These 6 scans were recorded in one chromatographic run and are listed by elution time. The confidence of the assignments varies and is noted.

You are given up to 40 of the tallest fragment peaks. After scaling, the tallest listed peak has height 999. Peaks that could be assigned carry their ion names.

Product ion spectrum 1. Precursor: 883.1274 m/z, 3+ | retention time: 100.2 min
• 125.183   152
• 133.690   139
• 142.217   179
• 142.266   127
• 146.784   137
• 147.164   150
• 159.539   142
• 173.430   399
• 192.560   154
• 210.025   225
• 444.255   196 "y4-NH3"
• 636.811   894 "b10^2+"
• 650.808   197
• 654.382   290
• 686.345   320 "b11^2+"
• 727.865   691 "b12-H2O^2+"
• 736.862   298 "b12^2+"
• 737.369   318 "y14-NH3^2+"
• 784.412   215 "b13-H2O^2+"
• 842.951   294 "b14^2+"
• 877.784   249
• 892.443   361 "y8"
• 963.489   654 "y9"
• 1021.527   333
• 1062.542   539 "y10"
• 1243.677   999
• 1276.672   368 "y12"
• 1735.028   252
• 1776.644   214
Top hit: VRYTQVWSHDVTIVANSTEASRK
How sure: 90%
Calculated mass: 2646.3514 Da
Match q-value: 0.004

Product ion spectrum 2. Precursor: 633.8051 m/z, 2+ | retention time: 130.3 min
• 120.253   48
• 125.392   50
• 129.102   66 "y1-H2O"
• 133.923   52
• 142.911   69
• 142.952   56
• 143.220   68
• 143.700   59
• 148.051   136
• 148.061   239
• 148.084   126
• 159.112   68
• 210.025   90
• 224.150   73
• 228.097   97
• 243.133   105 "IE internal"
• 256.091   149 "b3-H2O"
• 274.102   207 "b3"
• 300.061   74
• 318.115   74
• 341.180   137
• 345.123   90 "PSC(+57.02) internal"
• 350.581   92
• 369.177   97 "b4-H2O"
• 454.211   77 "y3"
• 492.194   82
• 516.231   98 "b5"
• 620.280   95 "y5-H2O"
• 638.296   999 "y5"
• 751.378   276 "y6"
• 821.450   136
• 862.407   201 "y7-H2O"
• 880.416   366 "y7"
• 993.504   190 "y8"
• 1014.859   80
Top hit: DGTIEIPSC(+57.02)FK
How sure: 99%
Calculated mass: 1265.5962 Da
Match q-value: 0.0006

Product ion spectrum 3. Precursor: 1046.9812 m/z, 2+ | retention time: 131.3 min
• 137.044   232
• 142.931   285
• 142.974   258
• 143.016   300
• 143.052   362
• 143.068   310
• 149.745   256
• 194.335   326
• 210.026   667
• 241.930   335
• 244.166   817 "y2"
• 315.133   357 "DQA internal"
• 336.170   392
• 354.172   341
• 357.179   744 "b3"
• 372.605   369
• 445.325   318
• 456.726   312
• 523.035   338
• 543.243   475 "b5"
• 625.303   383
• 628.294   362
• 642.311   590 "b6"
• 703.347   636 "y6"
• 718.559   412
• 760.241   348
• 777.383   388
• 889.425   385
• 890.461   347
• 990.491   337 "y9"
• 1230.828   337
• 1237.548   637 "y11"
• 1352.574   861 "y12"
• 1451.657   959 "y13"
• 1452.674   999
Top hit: LDQADVVDC(+57.02)STSVC(+57.02)GELPK
How sure: 90%
Calculated mass: 2091.9453 Da
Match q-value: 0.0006

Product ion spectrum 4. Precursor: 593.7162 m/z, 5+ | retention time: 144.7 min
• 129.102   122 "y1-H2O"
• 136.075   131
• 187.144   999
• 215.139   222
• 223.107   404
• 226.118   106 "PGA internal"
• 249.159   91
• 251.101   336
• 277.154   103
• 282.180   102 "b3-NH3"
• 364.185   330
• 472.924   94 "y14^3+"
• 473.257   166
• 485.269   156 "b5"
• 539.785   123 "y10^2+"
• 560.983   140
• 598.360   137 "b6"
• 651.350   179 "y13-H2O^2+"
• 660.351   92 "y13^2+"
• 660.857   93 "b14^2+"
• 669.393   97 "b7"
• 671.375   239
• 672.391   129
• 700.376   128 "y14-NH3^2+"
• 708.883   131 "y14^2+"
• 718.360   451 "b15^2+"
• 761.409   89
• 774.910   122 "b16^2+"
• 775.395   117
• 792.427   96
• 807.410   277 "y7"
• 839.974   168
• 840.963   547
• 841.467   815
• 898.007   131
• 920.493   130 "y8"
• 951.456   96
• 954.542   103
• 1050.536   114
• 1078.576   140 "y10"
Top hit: KVADALASAAGHLDDLPGALSALSDLHAHK
How sure: 90%
Calculated mass: 2963.5465 Da
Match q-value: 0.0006

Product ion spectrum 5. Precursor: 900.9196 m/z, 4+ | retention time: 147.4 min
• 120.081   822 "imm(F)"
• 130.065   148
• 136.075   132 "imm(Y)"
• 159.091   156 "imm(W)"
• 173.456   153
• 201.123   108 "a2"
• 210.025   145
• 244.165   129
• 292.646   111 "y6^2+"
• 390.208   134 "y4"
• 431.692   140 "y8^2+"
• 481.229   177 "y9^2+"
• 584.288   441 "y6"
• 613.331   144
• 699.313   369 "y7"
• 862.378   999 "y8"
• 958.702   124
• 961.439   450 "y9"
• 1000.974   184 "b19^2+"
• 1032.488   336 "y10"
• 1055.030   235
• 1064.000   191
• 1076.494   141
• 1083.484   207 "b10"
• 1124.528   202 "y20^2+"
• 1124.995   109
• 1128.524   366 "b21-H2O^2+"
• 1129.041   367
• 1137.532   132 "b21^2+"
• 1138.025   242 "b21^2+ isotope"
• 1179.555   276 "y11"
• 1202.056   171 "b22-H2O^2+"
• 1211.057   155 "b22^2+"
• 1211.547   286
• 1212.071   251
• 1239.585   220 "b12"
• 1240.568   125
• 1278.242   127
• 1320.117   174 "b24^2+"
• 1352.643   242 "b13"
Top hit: VEMEDAHTAVVGIPHGLEDWSFFAVYDGHAGSR as its M+1 isotope
How sure: 60%
Could also be: VEM(+15.99)EDAHTAVVGIPHGLDNWSFFAVYDGHAGSR, 15%; VEMEDAHTAVVGIPHGLDNW(+15.99)SFFAVYDGHAGSR, 10%

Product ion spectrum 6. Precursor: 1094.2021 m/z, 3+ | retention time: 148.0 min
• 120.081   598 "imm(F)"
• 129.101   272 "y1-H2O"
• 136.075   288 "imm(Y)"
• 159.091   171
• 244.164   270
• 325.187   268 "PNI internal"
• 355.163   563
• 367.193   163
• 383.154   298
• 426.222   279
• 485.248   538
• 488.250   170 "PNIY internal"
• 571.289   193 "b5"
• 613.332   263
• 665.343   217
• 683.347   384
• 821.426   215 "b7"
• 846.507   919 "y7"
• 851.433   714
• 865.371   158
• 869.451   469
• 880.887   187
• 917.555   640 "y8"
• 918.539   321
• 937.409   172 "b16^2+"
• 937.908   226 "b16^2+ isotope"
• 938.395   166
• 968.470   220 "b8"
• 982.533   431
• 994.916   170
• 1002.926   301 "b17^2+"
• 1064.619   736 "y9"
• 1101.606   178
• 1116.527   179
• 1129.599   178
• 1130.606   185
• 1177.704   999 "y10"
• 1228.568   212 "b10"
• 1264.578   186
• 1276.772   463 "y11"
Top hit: NTQNLLHM(+15.99)PYGC(+57.02)GEQNMVLFAPNIYVLK
How sure: 90%
Calculated mass: 3279.5879 Da
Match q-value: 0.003

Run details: Peptides were produced with trypsin as the protease. Spectra were acquired by HCD fragmentation; the instrument was Orbitrap Fusion.